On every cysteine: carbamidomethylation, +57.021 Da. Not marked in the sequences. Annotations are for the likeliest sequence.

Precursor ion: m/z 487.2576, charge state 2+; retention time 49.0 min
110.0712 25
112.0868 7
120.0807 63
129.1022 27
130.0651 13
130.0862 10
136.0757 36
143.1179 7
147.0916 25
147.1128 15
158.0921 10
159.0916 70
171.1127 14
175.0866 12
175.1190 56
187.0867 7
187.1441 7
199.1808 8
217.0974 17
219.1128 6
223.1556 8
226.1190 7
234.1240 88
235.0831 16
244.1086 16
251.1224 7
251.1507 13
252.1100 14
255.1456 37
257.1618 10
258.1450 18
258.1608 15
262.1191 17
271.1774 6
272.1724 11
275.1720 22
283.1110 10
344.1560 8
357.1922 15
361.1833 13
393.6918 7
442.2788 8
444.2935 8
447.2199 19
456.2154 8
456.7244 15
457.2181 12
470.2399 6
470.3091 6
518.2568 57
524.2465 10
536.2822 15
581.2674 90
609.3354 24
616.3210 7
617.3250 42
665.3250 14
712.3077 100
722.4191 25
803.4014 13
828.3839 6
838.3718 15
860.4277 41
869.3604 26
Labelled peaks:
129.1022 y1-H2O
130.0862 y1-NH3
143.1179 a2
147.1128 y1
159.0916 Imm-W
171.1127 b2
257.1618 y2-H2O
258.1450 y2-NH3
275.1720 y2
357.1922 b3
393.6918 y7-NH3++
447.2199 y4
518.2568 y5
617.3250 y6
803.4014 y7
860.4277 y8
Potential peptides:
  IGWVAGDQK: almost certain
Chemical formula: C44H68N12O13
Calculated mass: 972.5029 Da
Precursor error: -2.3 ppm
Share of listed intensity explained: 28%
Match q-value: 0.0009
Source protein: Aminotransferase class I/II-fold pyridoxal phosphate-dependent enzyme (GQ588_08270, A0A857DJT4)
Position in protein: 245-253
Species: Dehalobacter restrictus
Order not fixed by the main ion series: G6-D7
Probably mixed in: NFMGYGER (2+, m/z 487.21): y1 175.1190, b2 262.1191, y3 361.1833, y4 524.2465, y5 581.2674, y6 712.3077

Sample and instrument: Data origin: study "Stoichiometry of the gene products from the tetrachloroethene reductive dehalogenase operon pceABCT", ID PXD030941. In terms of species, the sample is from Dehalobacter restrictus. The digest was prepared with trypsin. Instrument used: Orbitrap Exploris 480. Fragmentation used: HCD.